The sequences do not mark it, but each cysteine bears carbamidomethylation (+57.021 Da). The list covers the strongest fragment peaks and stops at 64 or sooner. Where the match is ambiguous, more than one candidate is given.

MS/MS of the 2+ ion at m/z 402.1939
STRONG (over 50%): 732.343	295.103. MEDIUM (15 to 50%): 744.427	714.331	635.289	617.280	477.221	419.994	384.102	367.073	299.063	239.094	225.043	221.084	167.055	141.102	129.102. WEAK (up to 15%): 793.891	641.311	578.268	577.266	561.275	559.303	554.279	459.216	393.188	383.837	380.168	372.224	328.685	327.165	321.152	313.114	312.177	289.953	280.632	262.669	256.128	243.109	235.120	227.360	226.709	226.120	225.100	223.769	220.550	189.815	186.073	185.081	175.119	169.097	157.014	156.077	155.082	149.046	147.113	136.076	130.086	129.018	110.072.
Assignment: APGTPHSH
Match probability: 99%
Mods: none
Chemical formula: C34H50N12O11
Calculated mass: 802.3722 Da
Bonds covered: 7 of 7
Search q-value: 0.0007
From protein: Large ribosomal subunit protein eL18 (RPL18, Q07020)
Taxon: Homo sapiens
Measured neutral mass: 802.373 Da
Termini: one end was not made by the enzyme
Residues whose order the peaks leave open: none
Explained peaks:
156.08	y1 +H
243.11	y2 +S
380.17	y3 +H
477.22	y4 +P
578.27	y5 +T
635.29	y6 +G
732.34	y7 +P
169.10	b2 +AP
226.12	b3 +G
327.17	b4 +T
561.28	b6 +PH
225.10	y2-H2O
459.22	y4-H2O
280.63	y5-H2O++
617.28	y6-H2O
714.33	y7-H2O
141.10	a2
393.19	precursor-H2O++
256.13	internal PGT
110.07	imm(H)

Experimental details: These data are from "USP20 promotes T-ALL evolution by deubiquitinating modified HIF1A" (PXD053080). The sample was obtained from Homo sapiens. Experimental condition: material: cell lysate immunoprecipitate; genotype: USP20-Flag overexpression; treatment: control IgG pull-down. Protease used: trypsin. The instrument used was Orbitrap Exploris 480. Multiply charged fragments may be listed at their singly charged m/z, since the data were charge-deconvoluted.